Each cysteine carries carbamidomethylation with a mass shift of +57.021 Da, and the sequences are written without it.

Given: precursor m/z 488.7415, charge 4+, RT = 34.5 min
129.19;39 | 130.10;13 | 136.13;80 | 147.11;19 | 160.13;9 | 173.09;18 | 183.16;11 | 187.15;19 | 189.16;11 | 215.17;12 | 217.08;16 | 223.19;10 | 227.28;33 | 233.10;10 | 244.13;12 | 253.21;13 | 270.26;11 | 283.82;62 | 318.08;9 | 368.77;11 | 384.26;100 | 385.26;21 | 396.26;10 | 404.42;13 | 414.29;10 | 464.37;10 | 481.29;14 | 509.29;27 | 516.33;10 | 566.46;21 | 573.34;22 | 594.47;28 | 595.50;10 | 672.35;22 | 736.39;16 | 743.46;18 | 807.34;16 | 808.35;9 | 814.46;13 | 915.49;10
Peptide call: LRNPIYSETAAYGHM[Oxidation]GR - 0.99
Formula: C84H130N26O26S | Theoretical neutral mass: 1950.9370 Da | Error: -0.1 ppm | Bonds covered: 8 of 16 | Protein match: S-adenosylmethionine synthase (metK, A0AAC9GIJ6) | Location: 359-375 | Measured neutral mass: 1950.937 Da | Stretches of unproven order: L1-R2, Y6-A10, H14-R17
Peaks accounted for: 516.33 y4+; 573.34 y5+; 736.39 y6+; 368.77 y6++; 807.34 y7+; 404.42 y7++; 270.26 b2+; 384.26 b3+; 481.29 b4+; 594.47 b5+; 215.17 y2-NH3+; 253.21 b2-NH3+; 464.37 b4-NH3+; 566.46 a5+; 136.13 Imm-Y; 385.26 b3+ iso1; 595.50 b5+ iso1; 808.35 y7+ iso1

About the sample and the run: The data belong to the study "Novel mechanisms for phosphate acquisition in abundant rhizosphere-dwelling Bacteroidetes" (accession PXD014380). The analysed material came from Flavobacterium sp. 316. Recorded for this sample: strain: DSM2064 (UW101); treatment: phosphate deplete; dose: 50 µM KH2PO4; medium: Minimal A medium with glucose. The peptides come from proteins digested with trypsin. Instrument | Orbitrap Fusion ETD. Low-resolution MS/MS; allow 0.5 m/z on fragment masses.